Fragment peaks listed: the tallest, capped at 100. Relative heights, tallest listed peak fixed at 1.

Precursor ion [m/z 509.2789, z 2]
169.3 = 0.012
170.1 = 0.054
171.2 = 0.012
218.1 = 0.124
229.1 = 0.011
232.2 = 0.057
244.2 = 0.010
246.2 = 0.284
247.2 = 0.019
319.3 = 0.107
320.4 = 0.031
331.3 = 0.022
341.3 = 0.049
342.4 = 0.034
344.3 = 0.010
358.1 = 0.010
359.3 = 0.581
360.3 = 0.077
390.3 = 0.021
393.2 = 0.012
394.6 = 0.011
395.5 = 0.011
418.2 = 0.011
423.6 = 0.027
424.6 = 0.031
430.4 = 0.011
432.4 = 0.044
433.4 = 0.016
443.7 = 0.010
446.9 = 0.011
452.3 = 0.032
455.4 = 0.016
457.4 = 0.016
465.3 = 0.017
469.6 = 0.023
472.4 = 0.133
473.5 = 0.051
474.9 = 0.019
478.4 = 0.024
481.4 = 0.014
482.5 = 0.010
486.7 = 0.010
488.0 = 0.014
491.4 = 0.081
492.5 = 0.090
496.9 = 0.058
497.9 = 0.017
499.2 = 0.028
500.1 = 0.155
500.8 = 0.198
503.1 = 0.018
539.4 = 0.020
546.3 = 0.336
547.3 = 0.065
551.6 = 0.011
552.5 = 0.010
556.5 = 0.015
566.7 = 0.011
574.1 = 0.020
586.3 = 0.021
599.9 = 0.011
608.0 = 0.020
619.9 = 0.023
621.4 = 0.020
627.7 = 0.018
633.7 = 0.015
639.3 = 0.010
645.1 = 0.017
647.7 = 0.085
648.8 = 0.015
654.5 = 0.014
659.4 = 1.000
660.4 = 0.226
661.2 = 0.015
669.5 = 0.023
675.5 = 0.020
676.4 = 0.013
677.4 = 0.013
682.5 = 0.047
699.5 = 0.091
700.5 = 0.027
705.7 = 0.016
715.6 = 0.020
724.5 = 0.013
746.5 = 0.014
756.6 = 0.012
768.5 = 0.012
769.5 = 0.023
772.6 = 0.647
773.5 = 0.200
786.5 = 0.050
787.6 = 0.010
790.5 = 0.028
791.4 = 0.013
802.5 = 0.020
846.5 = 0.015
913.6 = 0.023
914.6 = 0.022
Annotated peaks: y2 +GR 232.2; y3 +S 319.3; y4 +L 432.4; y5 +N 546.3; y6 +I 659.4; y7 +I 772.6; y8²⁺ +M 452.3; b2 +NM 246.2; b3 +I 359.3; b4 +I 472.4; b5 +N 586.3; b6 +L 699.5; b7 +S 786.5; b3-H2O 341.3; b6-NH3 682.5; b7-NH3 769.5; a2 218.1; a3 331.3; precursor-H2O²⁺ 500.1; b3 M+1 360.3; y4 M+1 433.4; b4 M+1 473.5; y5 M+1 547.3; y6 M+1 660.4; b6 M+1 700.5; y7 M+1 773.5; b7 M+1 787.6
Peptide: NMIINLSGR - 99%
Modifications: none | Molecular formula: C42H76N14O13S | Monoisotopic mass: 1016.5437 Da | Share of listed intensity explained: 73% | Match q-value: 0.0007 | Neutral mass: 1016.543 Da

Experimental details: Species listed for the study: Bathymodiolus thermophilus and Bathymodiolus azoricus. Recorded for this sample: material: gill tissue. Protease used: trypsin. Fragment tolerance: 0.5 m/z.